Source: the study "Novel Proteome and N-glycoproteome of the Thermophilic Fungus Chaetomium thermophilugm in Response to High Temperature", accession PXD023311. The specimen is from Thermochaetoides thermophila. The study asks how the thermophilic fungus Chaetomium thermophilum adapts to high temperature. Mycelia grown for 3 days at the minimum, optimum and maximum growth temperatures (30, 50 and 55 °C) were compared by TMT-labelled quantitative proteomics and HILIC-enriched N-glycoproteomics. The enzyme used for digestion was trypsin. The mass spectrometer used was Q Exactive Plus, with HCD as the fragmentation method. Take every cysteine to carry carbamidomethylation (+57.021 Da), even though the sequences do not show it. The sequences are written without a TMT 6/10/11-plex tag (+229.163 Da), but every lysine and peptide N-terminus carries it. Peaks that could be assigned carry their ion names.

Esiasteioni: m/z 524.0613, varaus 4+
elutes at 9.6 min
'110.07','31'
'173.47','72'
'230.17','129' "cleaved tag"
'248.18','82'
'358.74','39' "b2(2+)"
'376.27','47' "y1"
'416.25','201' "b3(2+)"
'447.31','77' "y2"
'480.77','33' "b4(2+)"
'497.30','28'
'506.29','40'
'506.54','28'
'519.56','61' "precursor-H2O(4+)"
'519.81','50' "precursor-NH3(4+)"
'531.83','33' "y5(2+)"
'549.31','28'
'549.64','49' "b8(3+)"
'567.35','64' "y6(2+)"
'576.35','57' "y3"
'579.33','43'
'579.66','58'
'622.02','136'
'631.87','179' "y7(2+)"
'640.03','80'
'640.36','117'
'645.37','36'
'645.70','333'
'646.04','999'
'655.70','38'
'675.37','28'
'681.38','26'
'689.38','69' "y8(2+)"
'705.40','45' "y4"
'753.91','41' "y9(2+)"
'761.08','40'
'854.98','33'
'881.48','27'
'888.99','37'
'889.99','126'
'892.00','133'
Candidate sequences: {"KEDEAKEEAK": "99%"}
Formula: C80[13C]16H161N17[15N]4O29
Calculated mass: 2092.2187 Da
Precursor mass error: -1.3 ppm
Bonds covered: 9 of 9
Source protein: Meiotic expression up-regulated protein 6 PH domain-containing protein (CTHT_0073550, G0SHV9)
Location: 354-363